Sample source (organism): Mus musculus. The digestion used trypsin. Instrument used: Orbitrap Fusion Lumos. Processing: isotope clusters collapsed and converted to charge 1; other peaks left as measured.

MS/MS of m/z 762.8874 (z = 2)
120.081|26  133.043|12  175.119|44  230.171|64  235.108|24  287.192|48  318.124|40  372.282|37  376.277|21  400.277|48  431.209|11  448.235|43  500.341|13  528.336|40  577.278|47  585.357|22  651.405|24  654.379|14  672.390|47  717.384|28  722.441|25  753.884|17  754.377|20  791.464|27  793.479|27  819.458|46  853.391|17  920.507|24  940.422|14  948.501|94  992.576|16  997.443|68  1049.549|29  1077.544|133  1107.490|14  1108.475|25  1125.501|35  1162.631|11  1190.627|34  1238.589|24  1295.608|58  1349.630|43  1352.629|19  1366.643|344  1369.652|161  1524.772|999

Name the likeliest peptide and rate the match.
(+229.16)-GLQGSFEELC(+57.02)R
Chance of being right: 0.99
Not ruled out: none

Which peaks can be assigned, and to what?
F immonium 120.081, C(cam) immonium 133.043, y1 175.119, cleaved tag 230.171, b1 287.192, y2-NH3 318.124, a2 372.282, b2 400.277, y3-NH3 431.209, y3 448.235, a3 500.341, b3 528.336, y4 577.278, b4 585.357, b5-H2O 654.379, b5 672.390, prec-H2O^2+ 753.884, prec-NH3^2+ 754.377, a6 791.464, b6 819.458, y6 853.391, a7 920.507, y7 940.422, b7 948.501, y8 997.443, a8 1049.549, b8 1077.544, y9-H2O 1107.490, y9-NH3 1108.475, y9 1125.501, a9 1162.631, b9 1190.627, y10 1238.589, prec 1524.772

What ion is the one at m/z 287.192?
The ion b1 gives the peak at m/z 287.192; it corresponds to the first residue (G), charge 1+.